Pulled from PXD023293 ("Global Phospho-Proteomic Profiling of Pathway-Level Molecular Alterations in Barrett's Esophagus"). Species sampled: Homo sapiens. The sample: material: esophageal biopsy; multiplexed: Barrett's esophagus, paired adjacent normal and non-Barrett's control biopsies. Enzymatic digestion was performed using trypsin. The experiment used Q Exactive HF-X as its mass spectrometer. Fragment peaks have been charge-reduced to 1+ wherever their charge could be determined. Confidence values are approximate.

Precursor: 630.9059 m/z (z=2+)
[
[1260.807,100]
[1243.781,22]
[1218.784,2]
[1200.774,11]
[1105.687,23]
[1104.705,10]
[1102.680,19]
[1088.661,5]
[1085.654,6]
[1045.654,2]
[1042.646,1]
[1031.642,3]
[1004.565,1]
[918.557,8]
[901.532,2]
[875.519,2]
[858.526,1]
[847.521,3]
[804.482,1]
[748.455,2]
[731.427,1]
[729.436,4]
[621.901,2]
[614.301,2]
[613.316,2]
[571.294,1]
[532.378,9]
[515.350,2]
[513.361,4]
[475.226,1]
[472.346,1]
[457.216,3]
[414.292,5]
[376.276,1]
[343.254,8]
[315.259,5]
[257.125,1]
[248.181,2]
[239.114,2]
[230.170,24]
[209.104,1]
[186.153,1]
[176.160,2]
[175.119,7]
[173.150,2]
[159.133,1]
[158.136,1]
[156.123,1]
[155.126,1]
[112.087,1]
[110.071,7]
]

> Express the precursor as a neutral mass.
1259.797 Da = 2 × (m/z − 1.00728).

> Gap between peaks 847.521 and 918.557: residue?
That is a gap of 71.036, so it matches alanine (A) (residue mass 71.037).

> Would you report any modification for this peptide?
Yes. Mods: a TMT 6/10/11-plex tag on the N-terminus and a TMT 6/10/11-plex tag on K6.

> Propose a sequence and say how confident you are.
(tmt)-IAVSEK(tmt)R [good]

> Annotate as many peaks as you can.
175.119 y1 +R, 532.378 y2 +K(tmt), 748.455 y4 +SE, 847.521 y5 +V, 918.557 y6 +A, 343.254 b1 +(tmt)-I, 414.292 b2 +A, 513.361 b3 +V, 729.436 b5 +SE, 515.350 y2-NH3, 731.427 y4-NH3, 901.532 y6-NH3, 315.259 a1, 621.901 precursor-H2O 2+, 1260.807 precursor, 112.087 imm. R-NH3, 230.170 tag ion

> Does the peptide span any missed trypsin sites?
The count is 1, after K6.

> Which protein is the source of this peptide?
Ladinin-1 (LAD1, O00515), residues 218 to 224.